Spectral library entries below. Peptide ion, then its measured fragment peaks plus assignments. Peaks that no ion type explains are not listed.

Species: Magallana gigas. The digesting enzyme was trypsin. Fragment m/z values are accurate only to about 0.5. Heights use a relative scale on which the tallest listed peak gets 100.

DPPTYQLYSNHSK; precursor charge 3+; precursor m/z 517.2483
<185.1, 6> a2 / <213.1, 5> b2 / <446.8, 16> y11+++ / <485.0, 11> y4 / <572.3, 3> y5 / <669.6, 100> y11++
Conf.: probable

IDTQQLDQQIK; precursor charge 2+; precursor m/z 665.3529
<388.3, 4> y3 / <440.3, 4> b4-H2O / <516.3, 9> y4 / <551.4, 26> y9++ / <568.3, 5> b5-H2O / <586.2, 11> b5 / <631.4, 24> y5 / <632.4, 10> y5 13C / <656.6, 100> parent-H2O++ / <681.4, 4> b6-H2O
<699.3, 8> b6 / <744.5, 20> y6 / <745.4, 8> y6 13C / <814.4, 10> b7 / <855.5, 3> y7-NH3 / <872.5, 20> y7 / <873.5, 7> y7 13C / <942.5, 3> b8 / <1070.4, 5> b9 / <1101.5, 9> y9
<1102.5, 5> y9 13C / <1165.6, 3> b10-H2O / <1183.6, 14> b10 / <1184.5, 8> b10 13C
Conf.: confident

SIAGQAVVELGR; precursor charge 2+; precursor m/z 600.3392
<201.1, 18> b2 / <232.2, 23> y2 / <345.3, 35> y3 / <439.3, 19> b5-H2O / <457.3, 25> b5 / <474.3, 73> y4 / <475.3, 18> y4 13C / <500.5, 98> y10++ / <510.3, 31> b6-H2O / <528.3, 32> b6
<573.4, 100> y5 / <574.4, 50> y5 13C / <591.3, 77> parent-H2O++ / <609.4, 28> b7-H2O / <627.4, 29> b7 / <672.4, 70> y6 / <673.5, 27> y6 13C / <708.5, 32> b8-H2O / <709.6, 18> b8-H2O 13C / <726.4, 19> b8
<743.5, 69> y7 / <744.5, 37> y7 13C / <837.5, 18> b9-H2O / <855.4, 18> b9 / <928.5, 48> y9 / <929.6, 27> y9 13C / <968.6, 19> b10 / <999.6, 86> y10 / <1000.5, 47> y10 13C
Conf.: confident